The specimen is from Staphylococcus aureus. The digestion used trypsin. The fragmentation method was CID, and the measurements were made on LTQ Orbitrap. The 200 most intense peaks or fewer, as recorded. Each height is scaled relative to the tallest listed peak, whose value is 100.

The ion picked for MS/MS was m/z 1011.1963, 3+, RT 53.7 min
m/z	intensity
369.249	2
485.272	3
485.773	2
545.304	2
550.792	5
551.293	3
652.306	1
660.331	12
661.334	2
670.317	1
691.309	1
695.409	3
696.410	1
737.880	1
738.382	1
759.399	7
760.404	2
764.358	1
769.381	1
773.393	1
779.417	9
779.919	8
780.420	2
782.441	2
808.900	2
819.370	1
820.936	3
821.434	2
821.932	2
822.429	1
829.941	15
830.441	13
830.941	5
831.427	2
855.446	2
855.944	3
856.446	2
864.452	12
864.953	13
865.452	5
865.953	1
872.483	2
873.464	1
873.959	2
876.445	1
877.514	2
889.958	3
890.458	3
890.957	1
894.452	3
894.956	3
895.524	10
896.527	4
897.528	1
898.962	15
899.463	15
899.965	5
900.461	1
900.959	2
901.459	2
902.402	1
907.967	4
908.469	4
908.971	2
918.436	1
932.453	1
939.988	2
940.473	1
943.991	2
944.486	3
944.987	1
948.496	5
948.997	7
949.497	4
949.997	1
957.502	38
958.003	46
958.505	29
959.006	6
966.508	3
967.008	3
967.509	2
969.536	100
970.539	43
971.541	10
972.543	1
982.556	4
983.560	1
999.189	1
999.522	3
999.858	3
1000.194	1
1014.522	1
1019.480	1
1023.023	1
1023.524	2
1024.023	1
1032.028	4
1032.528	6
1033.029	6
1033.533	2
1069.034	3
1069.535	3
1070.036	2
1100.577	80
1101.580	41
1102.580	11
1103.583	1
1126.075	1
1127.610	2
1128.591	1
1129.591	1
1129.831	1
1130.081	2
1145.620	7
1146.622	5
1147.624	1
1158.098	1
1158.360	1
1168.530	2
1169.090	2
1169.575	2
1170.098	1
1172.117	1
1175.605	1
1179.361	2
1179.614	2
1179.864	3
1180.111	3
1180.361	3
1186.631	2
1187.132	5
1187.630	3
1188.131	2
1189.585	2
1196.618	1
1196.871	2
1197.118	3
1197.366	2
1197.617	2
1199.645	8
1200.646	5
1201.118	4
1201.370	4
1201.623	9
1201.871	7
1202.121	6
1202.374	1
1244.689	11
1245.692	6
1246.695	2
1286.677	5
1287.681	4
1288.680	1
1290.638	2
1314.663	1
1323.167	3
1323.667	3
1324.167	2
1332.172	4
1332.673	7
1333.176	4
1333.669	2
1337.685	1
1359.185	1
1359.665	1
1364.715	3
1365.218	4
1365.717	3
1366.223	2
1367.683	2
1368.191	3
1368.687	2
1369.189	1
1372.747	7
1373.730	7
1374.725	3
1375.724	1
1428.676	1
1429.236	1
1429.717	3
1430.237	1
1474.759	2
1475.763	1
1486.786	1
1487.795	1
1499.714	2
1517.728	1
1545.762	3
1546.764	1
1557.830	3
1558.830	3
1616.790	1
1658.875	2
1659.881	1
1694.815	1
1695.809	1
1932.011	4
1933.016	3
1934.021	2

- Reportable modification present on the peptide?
  No modifications to list.

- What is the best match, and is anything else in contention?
  LAIAPTQSISYVQNATSSVMPIVDQIER
Certainty: very strong

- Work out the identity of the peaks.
  369.249,b4
485.272,y8^2+
485.773,y8^2+ 13C
545.304,y4
550.792,y9^2+
551.293,y9^2+ 13C
660.331,y5
661.334,y5 13C
695.409,b7
696.410,b7 13C
737.880,y13^2+
738.382,y13^2+ 13C
759.399,y6
760.404,y6 13C
782.441,b8
872.483,y7
877.514,b9-H2O
894.452,y16^2+
894.956,y16^2+ 13C
895.524,b9
896.527,b9 13C
897.528,b9 13C2
943.991,y17^2+
944.486,y17^2+ 13C
944.987,y17^2+ 13C2
969.536,y8
970.539,y8 13C
971.541,y8 13C2
972.543,y8 13C3
982.556,b10
983.560,b10 13C
1069.034,y19^2+
1069.535,y19^2+ 13C
1070.036,y19^2+ 13C2
1100.577,y9
1101.580,y9 13C
1102.580,y9 13C2
1103.583,y9 13C3
1127.610,b11-H2O
1128.591,b11-NH3
1129.591,b11-NH3 13C
1145.620,b11
1146.622,b11 13C
1147.624,b11 13C2
1169.090,y21^2+
1199.645,y10
1200.646,y10 13C
1244.689,b12
1245.692,b12 13C
1246.695,b12 13C2
1286.677,y11
1287.681,y11 13C
1288.680,y11 13C2
1323.167,y24-H2O^2+
1323.667,y24-H2O^2+ 13C
1324.167,y24-H2O^2+ 13C2
1332.172,y24^2+
1332.673,y24^2+ 13C
1333.176,y24^2+ 13C2
1333.669,y24^2+ 13C3
1359.185,y25-NH3^2+
1367.683,y25^2+
1368.191,y25^2+ 13C
1368.687,y25^2+ 13C2
1369.189,y25^2+ 13C3
1372.747,b13
1474.759,y13
1475.763,y13 13C
1486.786,b14
1487.795,b14 13C
1557.830,b15
1558.830,b15 13C
1658.875,b16
1659.881,b16 13C
1932.011,b19
1933.016,b19 13C
1934.021,b19 13C2

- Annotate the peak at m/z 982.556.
  The ion b10 accounts for m/z 982.556: the first 10 residues (LAIAPTQSIS), charge 1+.

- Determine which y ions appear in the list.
  y4, y5, y6, y7, y8, y9, y10, y11, y13, y16, y17, y19, y21, y24 and y25.

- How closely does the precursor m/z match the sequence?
  A theoretical m/z of 1011.1971 puts the error at -0.8 ppm.

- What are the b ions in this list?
  b4, b7, b8, b9, b10, b11, b12, b13, b14, b15, b16 and b19.